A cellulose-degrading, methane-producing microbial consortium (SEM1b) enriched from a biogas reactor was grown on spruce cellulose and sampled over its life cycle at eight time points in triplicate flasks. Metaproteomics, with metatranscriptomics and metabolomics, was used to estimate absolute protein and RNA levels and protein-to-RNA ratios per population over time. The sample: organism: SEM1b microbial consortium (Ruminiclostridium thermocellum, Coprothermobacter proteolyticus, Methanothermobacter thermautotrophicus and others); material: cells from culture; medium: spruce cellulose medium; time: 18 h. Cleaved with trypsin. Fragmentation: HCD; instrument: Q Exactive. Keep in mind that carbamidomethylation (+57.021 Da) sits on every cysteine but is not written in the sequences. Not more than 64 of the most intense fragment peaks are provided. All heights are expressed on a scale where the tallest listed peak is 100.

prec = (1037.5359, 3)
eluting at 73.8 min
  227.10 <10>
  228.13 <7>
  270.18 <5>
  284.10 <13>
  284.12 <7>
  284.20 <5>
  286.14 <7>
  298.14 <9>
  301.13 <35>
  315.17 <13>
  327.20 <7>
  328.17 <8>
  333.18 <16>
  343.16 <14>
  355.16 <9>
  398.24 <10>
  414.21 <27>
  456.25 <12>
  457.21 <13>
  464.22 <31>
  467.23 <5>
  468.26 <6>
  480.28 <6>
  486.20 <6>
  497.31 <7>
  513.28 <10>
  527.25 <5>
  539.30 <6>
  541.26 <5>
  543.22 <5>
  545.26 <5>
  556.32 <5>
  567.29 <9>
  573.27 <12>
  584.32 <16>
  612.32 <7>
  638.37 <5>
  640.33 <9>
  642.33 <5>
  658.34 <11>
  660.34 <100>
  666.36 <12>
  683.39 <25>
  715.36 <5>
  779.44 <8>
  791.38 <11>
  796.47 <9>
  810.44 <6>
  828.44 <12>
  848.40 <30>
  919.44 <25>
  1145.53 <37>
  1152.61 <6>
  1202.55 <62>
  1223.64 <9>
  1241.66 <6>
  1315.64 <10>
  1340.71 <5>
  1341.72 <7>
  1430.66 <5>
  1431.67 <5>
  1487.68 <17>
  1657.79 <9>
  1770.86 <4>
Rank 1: WNLVAVITDGTAVLGLGDIGPEAGMPVMEGK
Assignment confidence: confident
Modified residues: none
Molecular formula: C138H224N34O43S2
Error: +1.0 ppm
Intensity explained: 86%
Cleavages seen: 20 of 30
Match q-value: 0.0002
Protein: Malic protein NAD-binding protein (Cthe_0344, A3DCA3)
Location: 61-91
Taxon: Acetivibrio thermocellus
Neutral mass: 3109.586 Da
Identified fragments:
internal PE 227.10
internal NL 228.13
internal VAV 270.18
b2-NH3 284.10
internal GPE 284.12
internal LVA 284.20
internal LGD 286.14
internal PEA 298.14
b2 301.13
y3-H2O 315.17
internal NLV 327.20
internal MPV 328.17
y3 333.18
internal GLGD 343.16
internal GPEA 355.16
internal NLVA 398.24
b3 414.21
internal PVME 457.21
y4 464.22
internal PEAGM 486.20
b4 513.28
a5 556.32
b5-NH3 567.29
y11(2+) 573.27
b5 584.32
y6-H2O 642.33
y6 660.34
b6-NH3 666.36
b6 683.39
b7-NH3 779.44
y7 791.38
b7 796.47
y8 848.40
y9 919.44
y11 1145.53
b11-H2O 1152.61
y12 1202.55
b12-H2O 1223.64
b12 1241.66
y13 1315.64
b13 1340.71
b13+i 1341.72
y14 1430.66
y14+i 1431.67
y15 1487.68
y17 1657.79
y18 1770.86